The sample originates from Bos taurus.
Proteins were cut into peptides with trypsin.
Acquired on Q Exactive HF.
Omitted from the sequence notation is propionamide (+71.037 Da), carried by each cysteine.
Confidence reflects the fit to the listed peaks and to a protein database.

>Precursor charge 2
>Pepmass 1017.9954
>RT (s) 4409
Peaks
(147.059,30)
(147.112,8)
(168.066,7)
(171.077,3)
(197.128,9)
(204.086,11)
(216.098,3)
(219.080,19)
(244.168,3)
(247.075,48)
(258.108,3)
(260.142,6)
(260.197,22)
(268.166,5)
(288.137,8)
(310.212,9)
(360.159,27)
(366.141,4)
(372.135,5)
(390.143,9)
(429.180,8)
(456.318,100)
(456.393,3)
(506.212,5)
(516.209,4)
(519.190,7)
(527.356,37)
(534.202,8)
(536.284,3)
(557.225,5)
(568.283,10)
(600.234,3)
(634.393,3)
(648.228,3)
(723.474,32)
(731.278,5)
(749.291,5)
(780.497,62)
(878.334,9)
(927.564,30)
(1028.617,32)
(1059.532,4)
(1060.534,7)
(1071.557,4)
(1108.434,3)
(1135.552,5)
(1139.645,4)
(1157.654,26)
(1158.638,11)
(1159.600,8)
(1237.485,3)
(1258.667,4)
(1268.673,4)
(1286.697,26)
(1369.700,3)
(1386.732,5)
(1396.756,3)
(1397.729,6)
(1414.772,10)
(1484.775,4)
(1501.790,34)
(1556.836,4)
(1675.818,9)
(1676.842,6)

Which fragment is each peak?
147.112 [y1 +K] | 260.197 [y2 +I] | 456.318 [y4 +PV] | 527.356 [y5 +A] | 723.474 [y7 +PV] | 780.497 [y8 +G] | 927.564 [y9 +F] | 1028.617 [y10 +T] | 1157.654 [y11 +E] | 1286.697 [y12 +E] | 1501.790 [y14 +SQ] | 1675.818 [y15 +C] | 247.075 [b2 +DM] | 360.159 [b3 +L] | 534.202 [b4 +C] | 749.291 [b6 +SQ] | 878.334 [b7 +E] | 1108.434 [b9 +ET] | 1139.645 [y11-H2O] | 1268.673 [y12-H2O] | 1396.756 [y13-H2O] | 1397.729 [y13-NH3] | 1484.775 [y14-NH3] | 731.278 [b6-H2O] | 1237.485 [b10-H2O] | 219.080 [a2] | 506.212 [a4] | 197.128 [PV internal] | 216.098 [SQ internal] | 258.108 [QE internal] | 260.142 [LC-CO internal] | 268.166 [PVA internal] | 288.137 [LC internal] | 310.212 [PVI internal] | 372.135 [CSQ-H2O internal] | 390.143 [CSQ internal] | 519.190 [CSQE internal]

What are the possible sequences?
DMLCSQEETFGPVAPVIK
Confidence in the match: almost certain, 99%

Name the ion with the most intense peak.
The annotation at m/z 456.318 is y4, which stands for the last 4 residues (PVIK), charge 1+.

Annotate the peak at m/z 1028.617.
mz=1028.617; ion=y10; description=the last 10 residues (TFGPVAPVIK), charge 1+

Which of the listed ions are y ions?
y1, y2, y4, y5, y7, y8, y9, y10, y11, y12, y14 and y15.